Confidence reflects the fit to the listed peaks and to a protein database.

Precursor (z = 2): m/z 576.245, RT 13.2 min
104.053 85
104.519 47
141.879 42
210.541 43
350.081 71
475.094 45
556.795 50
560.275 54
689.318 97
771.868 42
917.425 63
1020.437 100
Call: MCDLEEAQGR, probability 99%
PTMs: none
Chemical formula: C44H74N14O18S2
Calculated mass: 1150.4747 Da
Explained intensity: 64%
Source protein: Dihydroxyacetone kinase subunit DhaK (CPZ25_014550, A0A4P9CD33)
Observed mass: 1150.475 Da
Residues the ladder does not order: E6-R10
Peak labels:
immonium M: 104.053
b3: 350.081
y5: 560.275
y6: 689.318
y8: 917.425
y9: 1020.437

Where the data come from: Taxonomy: Eubacterium maltosivorans. Recorded for this sample: material: cells; medium: basal medium with 2.5 g/L peptone and 2.5 g/L yeast extract; treatment: carnitine; dose: 20 mM; time: late exponential phase. Proteins were digested with trypsin. Measured on Orbitrap Exploris 480 (HCD).